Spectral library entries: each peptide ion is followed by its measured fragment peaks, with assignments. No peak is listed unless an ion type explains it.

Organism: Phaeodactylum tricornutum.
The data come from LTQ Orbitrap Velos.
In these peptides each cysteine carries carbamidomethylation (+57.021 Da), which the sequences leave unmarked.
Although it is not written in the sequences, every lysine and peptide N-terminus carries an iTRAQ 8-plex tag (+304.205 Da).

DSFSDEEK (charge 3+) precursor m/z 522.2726
102.055, 272 "imm E"
305.215, 144 "intact tag"
420.238, 456 "b1"
451.316, 999 "y1"
489.259, 198 "b2-H2O"
507.270, 752 "b2"
562.348, 121 "y2-H2O"
580.358, 510 "y2"
626.343, 176 "a3"
636.332, 139 "b3-H2O"
654.339, 371 "b3"
691.394, 87 "y3-H2O"
709.404, 164 "y3"
723.360, 175 "b4-H2O"
741.370, 137 "b4"
824.431, 77 "y4"
856.397, 666 "b5"
911.458, 144 "y5"
985.438, 269 "b6"
Confidence: 99%

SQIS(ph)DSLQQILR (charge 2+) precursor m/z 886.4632
175.119, 67 "y1"
242.150, 12 "internal QI"
271.176, 11 "y2-NH3"
288.203, 19 "y2"
392.244, 35 "b1"
502.289, 12 "b2-H2O"
520.301, 51 "b2"
529.344, 22 "y4"
633.387, 20 "b3"
702.404, 24 "b4-H3PO4"
770.492, 14 "y6"
817.434, 44 "b5-H3PO4"
837.478, 999 "prec-H3PO4^2"
857.521, 95 "y7"
877.460, 16 "prec-H2O^2"
972.549, 22 "y8"
1041.571, 36 "y9-H3PO4"
1145.615, 12 "b8-H3PO4"
1154.654, 60 "y10-H3PO4"
1273.667, 17 "b9-H3PO4"
1282.714, 32 "y11-H3PO4"
Confidence: 99%

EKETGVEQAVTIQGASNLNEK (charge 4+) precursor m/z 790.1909
186.087, 79 "internal QG"
187.145, 128 "internal TI-CO"
200.103, 47 "internal QA"
215.139, 47 "internal TI"
228.134, 71 "internal NL"
299.171, 50 "internal QAV"
343.196, 70 "internal TIQ"
451.316, 237 "y1"
461.266, 78 "y5^2"
562.347, 64 "y2-H2O"
577.334, 54 "b5^2"
580.360, 181 "y2"
626.866, 249 "b6^2"
691.389, 387 "b7^2"
694.400, 596 "y3"
755.420, 674 "b8^2"
807.486, 182 "y4"
840.473, 722 "b10^2"
881.991, 999 "b11-H2O^2"
890.995, 577 "b11^2"
921.529, 144 "y5"
938.535, 144 "b12-H2O^2"
947.539, 79 "b12^2"
1008.562, 199 "y6"
1011.574, 116 "b13^2"
1075.596, 70 "b15^2"
1119.597, 75 "y8-NH3"
1120.584, 65 "y8-NH3 M+1"
1136.620, 295 "y8"
1247.648, 101 "y9-NH3"
1264.678, 114 "y9"
Confidence: 95%